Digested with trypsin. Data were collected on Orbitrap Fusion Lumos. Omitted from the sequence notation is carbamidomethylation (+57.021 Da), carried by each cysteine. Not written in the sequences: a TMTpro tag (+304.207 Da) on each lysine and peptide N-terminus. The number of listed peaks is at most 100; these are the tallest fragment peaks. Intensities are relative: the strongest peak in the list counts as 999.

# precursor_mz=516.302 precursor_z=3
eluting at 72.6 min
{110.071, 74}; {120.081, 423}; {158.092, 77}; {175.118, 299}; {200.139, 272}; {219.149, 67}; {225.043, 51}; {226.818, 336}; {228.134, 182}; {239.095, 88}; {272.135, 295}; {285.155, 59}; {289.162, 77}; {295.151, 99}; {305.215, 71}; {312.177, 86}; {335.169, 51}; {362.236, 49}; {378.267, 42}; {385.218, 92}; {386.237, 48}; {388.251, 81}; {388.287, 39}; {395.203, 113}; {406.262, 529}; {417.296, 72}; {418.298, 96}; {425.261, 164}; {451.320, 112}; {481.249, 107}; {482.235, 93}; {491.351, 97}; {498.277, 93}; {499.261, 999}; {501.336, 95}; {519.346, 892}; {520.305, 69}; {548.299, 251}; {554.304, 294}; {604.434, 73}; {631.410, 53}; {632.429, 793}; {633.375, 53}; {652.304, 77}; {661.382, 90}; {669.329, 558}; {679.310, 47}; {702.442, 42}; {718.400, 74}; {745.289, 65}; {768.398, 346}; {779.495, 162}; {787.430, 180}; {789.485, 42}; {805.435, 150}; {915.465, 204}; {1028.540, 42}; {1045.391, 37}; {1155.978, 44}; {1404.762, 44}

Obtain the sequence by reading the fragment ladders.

Charge 3+ and m/z 516.302 put the neutral mass of the precursor at 1545.884 Da.

Starting from water plus a proton (19.018), the y series reads from the C-terminus:
y1 175.118: +156.100 = R
y2 312.177: +137.059 = H
y3 425.261: +113.084 = L/I
y4 554.304: +129.043 = E
y5 669.329: +115.025 = D
y6 768.398: +99.069 = V
y7 915.465: +147.067 = F
From the last y ion up to MH+: 631.43 = an open gap

Take a proton (1.007) as the start and read the b series from the N-terminus:
b1 406.262: +405.255 = T with the terminal +304.21
b2 519.346: +113.084 = L/I
b3 632.429: +113.083 = L/I
b4 779.495: +147.066 = F

TILFVDEIHR, calculated mass 1545.884 Da, is the peptide that was matched. Note that the steps do not separate L from I.

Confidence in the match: 99%
Marked peaks: H immonium = 110.07; F immonium = 120.08; y1-NH3 = 158.09; y1 = 175.12; y2-NH3 = 295.15; tag ion = 305.22; y2 = 312.18; y5++ = 335.17; a1 = 378.27; b1 = 406.26; y3 = 425.26; a2 = 491.35; b2-H2O = 501.34; b2 = 519.35; y4 = 554.30; a3 = 604.43; b3 = 632.43; y5-NH3 = 652.30; y5 = 669.33; y6 = 768.40; b4 = 779.50; y7 = 915.47